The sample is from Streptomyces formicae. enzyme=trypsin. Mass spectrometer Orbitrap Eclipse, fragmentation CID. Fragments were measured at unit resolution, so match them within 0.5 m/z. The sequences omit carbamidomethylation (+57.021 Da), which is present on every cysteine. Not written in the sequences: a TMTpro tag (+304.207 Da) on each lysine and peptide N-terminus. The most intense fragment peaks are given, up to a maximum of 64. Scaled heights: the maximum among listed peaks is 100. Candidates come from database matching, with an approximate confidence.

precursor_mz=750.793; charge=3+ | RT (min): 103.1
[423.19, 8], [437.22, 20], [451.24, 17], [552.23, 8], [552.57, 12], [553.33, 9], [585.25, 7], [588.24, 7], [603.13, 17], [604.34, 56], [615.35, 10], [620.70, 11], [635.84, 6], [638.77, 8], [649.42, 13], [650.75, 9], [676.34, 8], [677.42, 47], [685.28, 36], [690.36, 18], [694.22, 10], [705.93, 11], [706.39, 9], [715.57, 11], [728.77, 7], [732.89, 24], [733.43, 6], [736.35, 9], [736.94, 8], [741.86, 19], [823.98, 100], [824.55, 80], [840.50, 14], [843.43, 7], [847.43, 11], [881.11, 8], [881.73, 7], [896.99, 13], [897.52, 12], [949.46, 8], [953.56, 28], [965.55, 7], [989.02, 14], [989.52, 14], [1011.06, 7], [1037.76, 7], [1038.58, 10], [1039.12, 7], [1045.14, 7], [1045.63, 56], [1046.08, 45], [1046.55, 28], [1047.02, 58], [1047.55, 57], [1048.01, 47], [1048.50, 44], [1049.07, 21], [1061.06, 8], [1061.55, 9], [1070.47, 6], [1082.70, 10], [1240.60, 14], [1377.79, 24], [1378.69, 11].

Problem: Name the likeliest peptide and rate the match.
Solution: GIELRPVVELPWVLAVR [confident, 99%]

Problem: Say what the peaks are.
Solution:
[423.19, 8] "?", [437.22, 20] "b5^2+", [451.24, 17] "?", [552.23, 8] "?", [552.57, 12] "?", [553.33, 9] "?", [585.25, 7] "b8^2+", [588.24, 7] "?", [603.13, 17] "?", [604.34, 56] "b3", [615.35, 10] "?", [620.70, 11] "?", [635.84, 6] "?", [638.77, 8] "?", [649.42, 13] "b9^2+", [650.75, 9] "?", [676.34, 8] "?", [677.42, 47] "?", [685.28, 36] "?", [690.36, 18] "?", [694.22, 10] "?", [705.93, 11] "b10^2+", [706.39, 9] "?", [715.57, 11] "?", [728.77, 7] "?", [732.89, 24] "?", [733.43, 6] "?", [736.35, 9] "?", [736.94, 8] "?", [741.86, 19] "?", [823.98, 100] "y14^2+", [824.55, 80] "?", [840.50, 14] "y7", [843.43, 7] "?", [847.43, 11] "b12^2+", [881.11, 8] "?", [881.73, 7] "?", [896.99, 13] "b13^2+", [897.52, 12] "?", [949.46, 8] "?", [953.56, 28] "y8 or b14^2+", [965.55, 7] "?", [989.02, 14] "b15^2+", [989.52, 14] "?", [1011.06, 7] "?", [1037.76, 7] "?", [1038.58, 10] "b16^2+", [1039.12, 7] "?", [1045.14, 7] "?", [1045.63, 56] "?", [1046.08, 45] "?", [1046.55, 28] "?", [1047.02, 58] "?", [1047.55, 57] "?", [1048.01, 47] "?", [1048.50, 44] "?", [1049.07, 21] "?", [1061.06, 8] "?", [1061.55, 9] "?", [1070.47, 6] "?", [1082.70, 10] "y9", [1240.60, 14] "?", [1377.79, 24] "y12", [1378.69, 11] "y12 iso1".

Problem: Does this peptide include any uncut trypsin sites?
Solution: None present.